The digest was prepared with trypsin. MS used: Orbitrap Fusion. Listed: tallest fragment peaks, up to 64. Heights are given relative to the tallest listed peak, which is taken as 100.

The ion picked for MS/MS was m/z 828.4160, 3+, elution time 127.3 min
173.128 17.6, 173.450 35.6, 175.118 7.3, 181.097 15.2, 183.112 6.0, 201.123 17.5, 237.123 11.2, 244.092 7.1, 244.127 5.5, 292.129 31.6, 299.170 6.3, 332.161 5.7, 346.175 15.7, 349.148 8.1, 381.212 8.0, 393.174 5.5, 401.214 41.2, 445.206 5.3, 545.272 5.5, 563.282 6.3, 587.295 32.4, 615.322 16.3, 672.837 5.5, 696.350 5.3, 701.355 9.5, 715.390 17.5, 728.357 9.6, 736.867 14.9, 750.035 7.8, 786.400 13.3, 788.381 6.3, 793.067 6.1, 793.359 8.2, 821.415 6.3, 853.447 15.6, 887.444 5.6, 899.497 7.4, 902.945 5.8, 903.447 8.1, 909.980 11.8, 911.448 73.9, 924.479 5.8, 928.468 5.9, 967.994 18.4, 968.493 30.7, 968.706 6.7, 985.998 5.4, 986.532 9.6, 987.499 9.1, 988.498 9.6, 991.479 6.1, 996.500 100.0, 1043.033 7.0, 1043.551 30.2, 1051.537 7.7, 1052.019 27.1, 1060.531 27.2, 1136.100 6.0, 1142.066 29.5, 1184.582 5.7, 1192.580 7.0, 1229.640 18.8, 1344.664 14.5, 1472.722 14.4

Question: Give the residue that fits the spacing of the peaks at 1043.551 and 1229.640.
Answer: The residue mass of tryptophan (W) is 186.079, which matches the gap of 186.089.

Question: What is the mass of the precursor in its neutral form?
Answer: Computed: 2482.226 Da. Method: (m/z − 1.00728) × 3.

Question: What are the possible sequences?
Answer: VTYQGLYSVQDWGSAIKWPER - 0.99

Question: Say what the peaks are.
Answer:
  173.128 a2
  175.118 y1
  183.112 b2-H2O
  201.123 b2
  244.092 QD internal
  292.129 YQ internal
  299.170 QGL internal
  346.175 b3-H2O
  349.148 YQG internal
  393.174 TYQ internal
  401.214 y3
  587.295 y4
  615.322 y10 2+
  672.837 y11 2+
  715.390 y5
  728.357 y12-NH3 2+
  736.867 y12 2+
  786.400 y13 2+
  899.497 y7
  902.945 y15-NH3 2+
  903.447 y15-NH3 2+ M+1
  911.448 y15 2+
  967.994 y16 2+
  968.493 y16 2+ M+1
  986.532 y8
  987.499 y17-H2O 2+
  996.500 y17 2+
  1043.551 y9
  1051.537 y18-H2O 2+
  1052.019 y18-NH3 2+
  1060.531 y18 2+
  1142.066 y19 2+
  1192.580 y20 2+
  1229.640 y10
  1344.664 y11
  1472.722 y12

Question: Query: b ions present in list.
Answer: b2.

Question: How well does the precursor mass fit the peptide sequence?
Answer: Taking 828.4166 as the calculated m/z, the error equals -0.8 ppm.

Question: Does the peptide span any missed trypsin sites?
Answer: 1 altogether: after K17.